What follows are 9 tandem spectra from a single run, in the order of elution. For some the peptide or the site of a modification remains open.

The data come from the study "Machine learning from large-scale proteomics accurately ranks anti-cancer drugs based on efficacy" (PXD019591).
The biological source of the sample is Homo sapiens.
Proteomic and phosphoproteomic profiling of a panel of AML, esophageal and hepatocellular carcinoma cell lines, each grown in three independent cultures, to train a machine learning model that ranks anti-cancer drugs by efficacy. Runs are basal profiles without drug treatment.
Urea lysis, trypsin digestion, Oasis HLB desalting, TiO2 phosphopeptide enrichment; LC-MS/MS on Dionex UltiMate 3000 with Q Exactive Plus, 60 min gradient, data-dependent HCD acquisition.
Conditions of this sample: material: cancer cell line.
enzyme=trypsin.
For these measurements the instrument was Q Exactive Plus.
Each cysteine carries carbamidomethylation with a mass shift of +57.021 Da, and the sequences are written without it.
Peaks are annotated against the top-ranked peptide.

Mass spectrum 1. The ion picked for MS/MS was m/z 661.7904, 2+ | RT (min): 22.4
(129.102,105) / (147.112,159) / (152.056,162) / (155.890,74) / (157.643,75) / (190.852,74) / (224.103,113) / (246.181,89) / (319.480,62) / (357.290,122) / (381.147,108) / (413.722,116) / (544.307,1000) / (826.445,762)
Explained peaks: 147.112 (y1), 246.181 (y2), 544.307 (y5), 826.445 (y8), 413.722 (y8^2), 129.102 (y1-H2O)
Suggested sequence: GASNS(+79.97)PGQPNSVK
Confidence: 70%
Not ruled out: GAS(+79.97)NSPGQPNSVK - 20%
From protein: RNA-binding protein 25 (RBM25, P49756); Species: Homo sapiens

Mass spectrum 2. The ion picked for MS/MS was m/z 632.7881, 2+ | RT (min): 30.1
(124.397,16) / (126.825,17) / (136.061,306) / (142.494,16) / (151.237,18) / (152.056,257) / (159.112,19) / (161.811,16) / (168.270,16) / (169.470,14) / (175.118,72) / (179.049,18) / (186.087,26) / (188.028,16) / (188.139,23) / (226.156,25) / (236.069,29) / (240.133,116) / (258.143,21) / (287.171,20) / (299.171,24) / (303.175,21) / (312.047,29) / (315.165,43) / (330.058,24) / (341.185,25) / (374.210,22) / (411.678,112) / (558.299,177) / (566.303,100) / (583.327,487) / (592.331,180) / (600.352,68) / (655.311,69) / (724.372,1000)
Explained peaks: 175.118 (y1), 303.175 (y2), 374.210 (y3), 558.299 (y5), 411.678 (y7^2), 258.143 (b3), 315.165 (b4), 724.372 (y7-H3PO4), 240.133 (b3-H2O), 287.171 (a4), 186.087 (internal-GQ), 299.171 (internal-LGQ)
Suggested sequence: GSLGQPS(+79.97)PSAQR
Confidence: 98%
Molecular formula: C48H82N17O21P; Monoisotopic mass: 1263.5609 Da; Backbone bonds with an ion: 7 of 11; From protein: Tensin-1 (TNS1, Q9HBL0); Species: Homo sapiens; Specificity: one end was not made by the enzyme; Residues whose order the peaks leave open: G1-L3, P6-S7, P8-S9

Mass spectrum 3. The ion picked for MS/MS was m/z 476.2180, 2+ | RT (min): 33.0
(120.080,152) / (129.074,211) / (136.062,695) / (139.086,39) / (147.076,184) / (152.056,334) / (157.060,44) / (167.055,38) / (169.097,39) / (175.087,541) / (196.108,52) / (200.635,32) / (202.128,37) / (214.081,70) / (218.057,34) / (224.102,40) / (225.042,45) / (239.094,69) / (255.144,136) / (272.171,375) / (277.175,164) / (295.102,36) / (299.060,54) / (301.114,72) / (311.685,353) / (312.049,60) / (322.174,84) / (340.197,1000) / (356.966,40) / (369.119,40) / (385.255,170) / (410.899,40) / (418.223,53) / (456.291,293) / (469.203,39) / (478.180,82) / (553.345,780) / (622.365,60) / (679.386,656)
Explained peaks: 272.171 (y2), 385.255 (y3), 456.291 (y4), 553.345 (y5), 277.175 (y5^2), 255.144 (y2-NH3), 622.365 (y6-H3PO4), 311.685 (y6-H3PO4^2), 679.386 (y7-H3PO4), 340.197 (y7-H3PO4^2), 157.060 (b2-H2O), 214.081 (b3-H2O), 301.114 (b4-H3PO4), 469.203 (b6-H3PO4), 147.076 (a2), 169.097 (internal-PA)
Suggested sequence: SSGS(+79.97)PALPR
Confidence: 99%
Molecular formula: C36H63N12O16P; Monoisotopic mass: 950.4223 Da; Backbone bonds with an ion: 4 of 8; From protein: Tyrosine-protein kinase ABL2 (ABL2, P42684); Species: Homo sapiens; Specificity: one end was not made by the enzyme; Residues whose order the peaks leave open: S1-S4, P8-R9

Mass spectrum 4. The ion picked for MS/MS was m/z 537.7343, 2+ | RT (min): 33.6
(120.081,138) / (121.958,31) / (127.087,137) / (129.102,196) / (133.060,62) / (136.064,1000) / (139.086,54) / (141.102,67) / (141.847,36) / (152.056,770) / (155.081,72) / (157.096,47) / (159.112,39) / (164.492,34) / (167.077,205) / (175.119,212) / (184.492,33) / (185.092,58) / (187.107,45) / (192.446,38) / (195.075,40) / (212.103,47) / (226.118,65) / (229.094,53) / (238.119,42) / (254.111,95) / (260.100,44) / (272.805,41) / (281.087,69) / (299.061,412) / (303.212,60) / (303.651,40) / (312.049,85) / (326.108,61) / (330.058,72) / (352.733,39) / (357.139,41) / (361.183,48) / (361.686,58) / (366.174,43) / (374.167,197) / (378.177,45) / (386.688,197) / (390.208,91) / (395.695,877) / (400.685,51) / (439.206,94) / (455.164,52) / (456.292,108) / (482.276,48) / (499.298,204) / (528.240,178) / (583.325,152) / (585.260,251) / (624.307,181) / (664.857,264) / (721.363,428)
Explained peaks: 175.119 (y1), 390.208 (y3), 624.307 (y5), 721.363 (y6), 361.183 (y6^2), 187.107 (b2), 303.651 (y5-H2O^2), 395.695 (y7-H3PO4^2), 439.206 (y8-H3PO4^2), 159.112 (a2), 326.108 (a3), 120.081 (imm(F))
Suggested sequence: VSS(+79.97)PSFTNR
Confidence: 99%
Molecular formula: C42H68N13O18P; Monoisotopic mass: 1073.4543 Da; Backbone bonds with an ion: 5 of 8; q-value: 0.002; From protein: Leucine zipper protein 1 (LUZP1, Q86V48); Species: Homo sapiens; Specificity: one end was not made by the enzyme; Residues whose order the peaks leave open: V1-S2, S5-F6, T7-N8

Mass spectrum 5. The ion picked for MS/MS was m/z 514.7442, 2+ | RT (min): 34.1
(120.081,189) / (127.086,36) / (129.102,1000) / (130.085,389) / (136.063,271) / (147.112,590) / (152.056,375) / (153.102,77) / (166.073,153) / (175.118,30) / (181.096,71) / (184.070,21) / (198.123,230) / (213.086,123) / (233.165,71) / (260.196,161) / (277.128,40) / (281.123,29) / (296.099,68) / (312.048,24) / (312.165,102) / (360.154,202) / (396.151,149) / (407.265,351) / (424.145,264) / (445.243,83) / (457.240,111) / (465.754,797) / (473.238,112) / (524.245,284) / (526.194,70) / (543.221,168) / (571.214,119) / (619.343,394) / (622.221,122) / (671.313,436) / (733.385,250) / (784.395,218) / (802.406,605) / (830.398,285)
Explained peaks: 147.112 (y1), 260.196 (y2), 407.265 (y3), 619.343 (y5), 733.385 (y6), 296.099 (b2), 622.221 (b5), 129.102 (y1-H2O), 130.085 (y1-NH3), 802.406 (y7-H3PO4), 198.123 (b2-H3PO4), 312.165 (b3-H3PO4), 524.245 (b5-H3PO4), 671.313 (b6-H3PO4), 784.395 (b7-H3PO4), 465.754 (precursor-H3PO4^2), 213.086 (internal-PD), 360.154 (internal-PDF), 473.238 (internal-PDFL), 120.081 (imm(F))
Suggested sequence: KS(+79.97)NPDFLK
Confidence: 99%
Molecular formula: C43H70N11O16P; Monoisotopic mass: 1027.4740 Da; Backbone bonds with an ion: 5 of 7; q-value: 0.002; From protein: Myosin phosphatase Rho-interacting protein (MPRIP, Q6WCQ1); Species: Homo sapiens; Specificity: one end was not made by the enzyme; Residues whose order the peaks leave open: K1-S2, P4-D5

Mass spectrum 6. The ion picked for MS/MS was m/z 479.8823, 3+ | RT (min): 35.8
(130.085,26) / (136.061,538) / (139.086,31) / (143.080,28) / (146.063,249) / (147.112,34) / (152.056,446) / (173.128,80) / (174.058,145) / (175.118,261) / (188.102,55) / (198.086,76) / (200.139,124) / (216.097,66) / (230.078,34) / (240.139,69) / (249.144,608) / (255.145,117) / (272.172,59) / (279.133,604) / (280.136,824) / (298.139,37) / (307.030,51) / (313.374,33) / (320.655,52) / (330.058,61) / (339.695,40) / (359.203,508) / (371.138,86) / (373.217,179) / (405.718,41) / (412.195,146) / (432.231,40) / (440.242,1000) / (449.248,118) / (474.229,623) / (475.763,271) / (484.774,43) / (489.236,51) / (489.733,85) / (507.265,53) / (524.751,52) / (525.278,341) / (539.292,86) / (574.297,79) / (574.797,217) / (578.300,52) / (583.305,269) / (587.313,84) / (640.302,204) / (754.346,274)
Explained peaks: 175.118 (y1), 272.172 (y2), 359.203 (y3), 474.229 (y4), 587.313 (y5), 578.300 (y11^2), 255.145 (y2-NH3)
Suggested sequence: N(+0.98)S(+79.97)VLSDPGLDSPR
Confidence: 40%
Not ruled out: NS(+79.97)VLSDPGLDSPR via the M+1 peak - 10%; NSVLS(+79.97)DPGLDSPR via the M+1 peak - 5%

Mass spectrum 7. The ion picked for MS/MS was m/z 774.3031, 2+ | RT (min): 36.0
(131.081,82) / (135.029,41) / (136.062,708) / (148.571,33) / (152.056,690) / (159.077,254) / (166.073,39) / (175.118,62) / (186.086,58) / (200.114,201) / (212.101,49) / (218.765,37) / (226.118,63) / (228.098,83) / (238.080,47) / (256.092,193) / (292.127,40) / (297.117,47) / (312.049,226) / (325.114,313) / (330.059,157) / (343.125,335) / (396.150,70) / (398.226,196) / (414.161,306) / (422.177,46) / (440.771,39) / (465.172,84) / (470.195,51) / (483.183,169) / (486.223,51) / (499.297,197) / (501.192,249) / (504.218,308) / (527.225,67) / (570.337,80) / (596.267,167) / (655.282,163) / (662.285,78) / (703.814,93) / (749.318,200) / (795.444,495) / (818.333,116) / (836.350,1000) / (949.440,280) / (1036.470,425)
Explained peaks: 504.218 (y4), 662.285 (y6), 749.318 (y7), 836.350 (y8), 949.440 (y9), 1036.470 (y10), 159.077 (b2), 292.127 (y2-H2O), 818.333 (y8-H2O), 228.098 (b3-H3PO4), 343.125 (b4-H3PO4), 414.161 (b5-H3PO4), 501.192 (b6-H3PO4), 131.081 (a2), 186.086 (internal-GQ)
Suggested sequence: SAS(+79.97)DASISSGTHGQY
Confidence: 90%
Not ruled out: S(+79.97)ASDASISSGTHGQY - 10%
Molecular formula: C59H91N18O29P; Monoisotopic mass: 1546.5937 Da; Backbone bonds with an ion: 7 of 14; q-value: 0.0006; From protein: Synaptojanin-2 (SYNJ2, O15056); Species: Homo sapiens; Specificity: one end was not made by the enzyme; Residues whose order the peaks leave open: S1-A2, S3-A5, G10-T11, H12-Y15

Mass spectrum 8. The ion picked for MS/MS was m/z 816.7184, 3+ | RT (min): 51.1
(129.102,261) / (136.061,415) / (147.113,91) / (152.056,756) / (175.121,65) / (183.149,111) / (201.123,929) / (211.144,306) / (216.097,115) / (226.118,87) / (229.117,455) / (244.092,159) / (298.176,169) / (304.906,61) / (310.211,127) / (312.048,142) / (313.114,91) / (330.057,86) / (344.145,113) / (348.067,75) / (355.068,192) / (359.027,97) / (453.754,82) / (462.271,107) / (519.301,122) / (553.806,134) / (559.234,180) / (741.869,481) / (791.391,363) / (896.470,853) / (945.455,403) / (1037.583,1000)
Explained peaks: 147.113 (y1), 462.271 (y4), 1037.583 (y9), 519.301 (y9^2), 945.455 (y17^2), 229.117 (b2), 344.145 (b3), 559.234 (b5), 129.102 (y1-H2O), 553.806 (y10-H3PO4^2), 741.869 (y14-H3PO4^2), 791.391 (y15-H3PO4^2), 896.470 (y17-H3PO4^2), 201.123 (a2), 183.149 (internal-PL-CO), 211.144 (internal-PL), 216.097 (internal-QS), 226.118 (internal-PQ), 244.092 (internal-DQ), 298.176 (internal-SPL), 310.211 (internal-PLV)
Suggested sequence: DLDQSPLVSSSDS(+79.97)PPRPQPAFK
Confidence: 85%
Molecular formula: C103H163N28O39P; Monoisotopic mass: 2447.1370 Da; Backbone bonds with an ion: 6 of 21; From protein: Reticulon-4 (RTN4, Q9NQC3); Species: Homo sapiens; Specificity: one end was not made by the enzyme; Residues whose order the peaks leave open: D1-L2, Q4-S5, P6-S13, P14-Q18, P19-F21

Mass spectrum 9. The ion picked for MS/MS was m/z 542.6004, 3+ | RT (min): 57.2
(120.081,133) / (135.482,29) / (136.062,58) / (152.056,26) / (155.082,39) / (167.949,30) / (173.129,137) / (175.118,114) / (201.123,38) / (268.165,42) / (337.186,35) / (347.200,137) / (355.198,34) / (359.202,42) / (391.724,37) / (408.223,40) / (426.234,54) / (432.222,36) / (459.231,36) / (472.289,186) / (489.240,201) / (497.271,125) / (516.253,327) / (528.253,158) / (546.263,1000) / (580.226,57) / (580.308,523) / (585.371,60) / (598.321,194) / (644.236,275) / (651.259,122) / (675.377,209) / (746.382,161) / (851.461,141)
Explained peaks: 175.118 (y1), 644.236 (y6), 155.082 (b2), 268.165 (b3), 355.198 (b4), 426.234 (b5), 497.271 (b6), 598.321 (b7), 432.222 (y4-H3PO4), 489.240 (y5-H3PO4), 546.263 (y6-H3PO4), 746.382 (y8-H3PO4), 337.186 (b4-H2O), 408.223 (b5-H2O), 580.308 (b7-H2O), 851.461 (b10-H2O), 173.129 (internal-LS-CO), 201.123 (internal-LS)
Suggested sequence: PGLSAATLASLGGTSS(+79.97)R
Confidence: 40%
Not ruled out: PGLSAATLASLGGTS(+79.97)SR - 35%; PGLSAATLASLGGT(+79.97)SSR - 25%
From protein: Leucine-rich repeat flightless-interacting protein 1 (LRRFIP1, Q32MZ4); Species: Homo sapiens